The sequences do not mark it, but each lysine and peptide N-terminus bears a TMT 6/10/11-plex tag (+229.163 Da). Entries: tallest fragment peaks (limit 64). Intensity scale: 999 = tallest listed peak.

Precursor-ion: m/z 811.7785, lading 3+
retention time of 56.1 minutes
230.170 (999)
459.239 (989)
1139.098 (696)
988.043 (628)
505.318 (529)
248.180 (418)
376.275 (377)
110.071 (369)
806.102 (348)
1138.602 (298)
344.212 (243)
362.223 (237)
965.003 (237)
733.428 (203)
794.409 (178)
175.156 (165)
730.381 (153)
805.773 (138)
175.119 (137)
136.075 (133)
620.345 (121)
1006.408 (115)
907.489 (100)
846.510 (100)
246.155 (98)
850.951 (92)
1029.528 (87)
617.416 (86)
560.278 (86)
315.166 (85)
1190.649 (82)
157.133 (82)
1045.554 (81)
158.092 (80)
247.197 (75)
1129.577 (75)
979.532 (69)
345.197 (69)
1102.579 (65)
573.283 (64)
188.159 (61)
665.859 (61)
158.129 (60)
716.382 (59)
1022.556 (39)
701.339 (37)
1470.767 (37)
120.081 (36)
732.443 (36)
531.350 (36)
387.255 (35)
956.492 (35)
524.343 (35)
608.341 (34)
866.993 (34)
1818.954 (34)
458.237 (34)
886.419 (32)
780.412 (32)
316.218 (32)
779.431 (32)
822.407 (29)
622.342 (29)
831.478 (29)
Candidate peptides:
#1 NN(deam)NQANKSEQILDEK [high, 95%]
Chemical formula: C94[13C]12H176N25[15N]3O36
Calculated mass: 2432.3116 Da
Precursor mass error: +0.9 ppm
Matched intensity: 60%
Bond coverage: 14 of 14
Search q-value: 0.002
Protein: Uncharacterized protein (PF3D7_1036900, A0A143ZYL5)
Taxon: Plasmodium falciparum
Measured neutral mass: 2432.314 Da
Stretches of unproven order: none
Identified fragments: intact tag 230.170, a1 316.218, b1 344.212, y1 376.275, b2 459.239, y2 505.318, b3 573.283, y3 620.345, b7++ 622.342, b8++ 665.859, b4 701.339, b9++ 730.381, y4 733.428, b10++ 794.409, prec-H2O+++ 805.773, prec-NH3+++ 806.102, y10++ 831.478, y5 846.510, b11++ 850.951, y11++ 866.993, b6 886.419, b12++ 907.489, b13-NH3++ 956.492, b13++ 965.003, y13-NH3++ 979.532, y13++ 988.043, b14++ 1029.528, y14++ 1045.554, y8 1190.649

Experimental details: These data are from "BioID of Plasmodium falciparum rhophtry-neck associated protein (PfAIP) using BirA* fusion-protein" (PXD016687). Sample origin: Plasmodium falciparum. Recorded for this sample: material: schizont-infected erythrocytes; genotype: PfAIP-2xFKBP-GFP with mCherry-FRB-BirA* ligase; extract: streptavidin enrichment of biotinylated proteins; method: TMT labelling, nanoLC-MS/MS Q Exactive Plus, positive DDA; mixed samples: rapalog-treated and untreated. The protease used was trypsin.